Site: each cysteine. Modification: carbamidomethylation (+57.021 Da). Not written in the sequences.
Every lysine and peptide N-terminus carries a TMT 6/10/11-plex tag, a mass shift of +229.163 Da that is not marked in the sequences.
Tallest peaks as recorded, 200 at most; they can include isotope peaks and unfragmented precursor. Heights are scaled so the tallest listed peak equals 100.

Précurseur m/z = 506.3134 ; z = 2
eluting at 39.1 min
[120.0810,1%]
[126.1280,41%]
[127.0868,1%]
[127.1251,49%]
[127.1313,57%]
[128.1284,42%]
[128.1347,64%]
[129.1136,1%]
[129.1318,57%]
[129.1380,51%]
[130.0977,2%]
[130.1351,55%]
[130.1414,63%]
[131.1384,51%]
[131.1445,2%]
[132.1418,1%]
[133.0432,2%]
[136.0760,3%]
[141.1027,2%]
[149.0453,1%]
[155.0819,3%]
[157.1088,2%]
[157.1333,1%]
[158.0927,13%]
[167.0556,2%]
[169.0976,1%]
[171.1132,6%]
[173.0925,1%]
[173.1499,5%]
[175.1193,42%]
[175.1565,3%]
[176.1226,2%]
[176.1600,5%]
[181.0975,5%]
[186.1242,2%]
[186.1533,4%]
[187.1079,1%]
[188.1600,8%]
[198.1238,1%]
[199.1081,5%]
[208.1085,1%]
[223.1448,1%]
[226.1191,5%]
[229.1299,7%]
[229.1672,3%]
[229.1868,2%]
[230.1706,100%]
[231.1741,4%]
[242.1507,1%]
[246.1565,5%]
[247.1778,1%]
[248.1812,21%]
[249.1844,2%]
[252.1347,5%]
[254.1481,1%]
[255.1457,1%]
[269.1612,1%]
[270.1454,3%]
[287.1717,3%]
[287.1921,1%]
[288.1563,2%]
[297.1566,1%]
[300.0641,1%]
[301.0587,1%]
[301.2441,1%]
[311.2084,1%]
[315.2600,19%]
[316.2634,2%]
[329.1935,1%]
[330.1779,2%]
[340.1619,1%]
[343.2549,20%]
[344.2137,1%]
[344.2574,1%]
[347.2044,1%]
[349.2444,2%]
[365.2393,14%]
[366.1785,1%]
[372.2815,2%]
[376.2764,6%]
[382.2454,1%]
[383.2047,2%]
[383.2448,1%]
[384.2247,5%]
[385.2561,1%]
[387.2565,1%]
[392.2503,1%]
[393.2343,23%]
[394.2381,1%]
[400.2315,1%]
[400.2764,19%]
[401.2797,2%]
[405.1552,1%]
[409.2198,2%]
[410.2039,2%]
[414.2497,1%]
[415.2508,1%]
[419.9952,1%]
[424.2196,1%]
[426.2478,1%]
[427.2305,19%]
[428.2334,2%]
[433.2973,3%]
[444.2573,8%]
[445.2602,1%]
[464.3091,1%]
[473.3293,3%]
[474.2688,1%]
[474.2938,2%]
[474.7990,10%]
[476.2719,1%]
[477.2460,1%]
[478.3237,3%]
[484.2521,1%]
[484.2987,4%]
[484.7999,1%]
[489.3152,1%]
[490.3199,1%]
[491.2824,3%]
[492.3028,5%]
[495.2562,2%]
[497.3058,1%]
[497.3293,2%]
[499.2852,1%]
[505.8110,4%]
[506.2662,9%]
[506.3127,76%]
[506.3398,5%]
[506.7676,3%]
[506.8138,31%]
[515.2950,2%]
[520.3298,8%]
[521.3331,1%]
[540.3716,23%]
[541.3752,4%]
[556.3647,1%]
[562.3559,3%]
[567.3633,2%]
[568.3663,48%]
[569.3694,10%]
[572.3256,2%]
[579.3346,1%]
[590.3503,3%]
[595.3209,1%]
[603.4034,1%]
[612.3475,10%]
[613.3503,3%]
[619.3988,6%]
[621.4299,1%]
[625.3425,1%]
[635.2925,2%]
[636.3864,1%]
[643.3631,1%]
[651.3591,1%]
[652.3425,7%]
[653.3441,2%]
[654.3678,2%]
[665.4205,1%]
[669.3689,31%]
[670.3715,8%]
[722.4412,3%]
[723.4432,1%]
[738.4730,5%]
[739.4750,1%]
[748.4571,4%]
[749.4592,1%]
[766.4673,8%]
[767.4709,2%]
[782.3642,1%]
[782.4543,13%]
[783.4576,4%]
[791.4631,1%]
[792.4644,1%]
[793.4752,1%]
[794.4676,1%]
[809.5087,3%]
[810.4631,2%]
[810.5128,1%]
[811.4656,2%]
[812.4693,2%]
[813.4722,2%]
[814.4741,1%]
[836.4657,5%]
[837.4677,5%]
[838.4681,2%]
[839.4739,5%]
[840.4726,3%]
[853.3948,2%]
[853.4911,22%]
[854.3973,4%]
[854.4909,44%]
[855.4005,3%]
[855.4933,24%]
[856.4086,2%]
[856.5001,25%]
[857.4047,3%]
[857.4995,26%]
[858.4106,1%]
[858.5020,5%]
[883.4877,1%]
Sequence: LGPAPTAR, very strong, 99%
PTMs: only the fixed ones
Theoretical neutral mass: 1010.6076 Da
Matched intensity: 69%
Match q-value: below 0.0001
From protein: Potassium/sodium hyperpolarization-activated cyclic nucleotide-gated channel 2 (Hcn2, O88703)
Organism: Mus musculus
Stretches of unproven order: none
Peak identities: 126.1280 reporter ion, 127.1251 reporter ion, 127.1313 reporter ion, 128.1284 reporter ion, 128.1347 reporter ion, 129.1136 Imm-R, 129.1318 reporter ion, 129.1380 reporter ion, 130.1351 reporter ion, 130.1414 reporter ion, 131.1384 reporter ion, 131.1445 reporter ion, 132.1418 reporter ion iso1, 157.1088 y(1)-H2O, 158.0927 y(1)-NH3, 175.1193 y(1), 176.1226 y(1) iso1, 226.1191 internal-GPA, 229.1299 y(2)-NH3, 230.1706 tag ion, 231.1741 tag ion iso1, 246.1565 y(2), 252.1347 internal-APT-H2O, 270.1454 internal-APT, 315.2600 a(1), 316.2634 a(1) iso1, 329.1935 y(3)-H2O, 330.1779 y(3)-NH3, 343.2549 b(1), 344.2574 b(1) iso1, 347.2044 y(3), 372.2815 a(2), 400.2764 b(2), 401.2797 b(2) iso1, 426.2478 y(4)-H2O, 427.2305 y(4)-NH3, 428.2334 y(4)-NH3 iso1, 444.2573 y(4), 445.2602 y(4) iso1, 497.3058 parent-H2O(2+), 497.3293 b(3), 506.3127 parent(2+), 506.8138 parent(2+) iso1, 515.2950 y(5), 540.3716 a(4), 541.3752 a(4) iso1, 568.3663 b(4), 569.3694 b(4) iso1, 595.3209 y(6)-NH3, 612.3475 y(6), 613.3503 y(6) iso1, 651.3591 y(7)-H2O, 652.3425 y(7)-NH3, 653.3441 y(7)-NH3 iso1, 665.4205 b(5), 669.3689 y(7), 670.3715 y(7) iso1, 738.4730 a(6), 739.4750 a(6) iso1, 748.4571 b(6)-H2O, 749.4592 b(6)-H2O iso1, 766.4673 b(6), 767.4709 b(6) iso1

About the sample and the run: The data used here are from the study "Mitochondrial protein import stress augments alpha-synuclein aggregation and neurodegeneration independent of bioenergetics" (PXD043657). The material is from Mus musculus. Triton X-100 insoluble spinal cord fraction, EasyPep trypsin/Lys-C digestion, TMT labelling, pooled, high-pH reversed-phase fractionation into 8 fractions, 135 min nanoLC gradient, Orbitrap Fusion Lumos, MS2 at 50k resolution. Conditions of this sample: material: spinal cord, Triton X-100 insoluble fraction; extract: 0.5% Triton X-100 insoluble fraction. For digestion, trypsin was used. What were the spectra measured on? Orbitrap Fusion Lumos.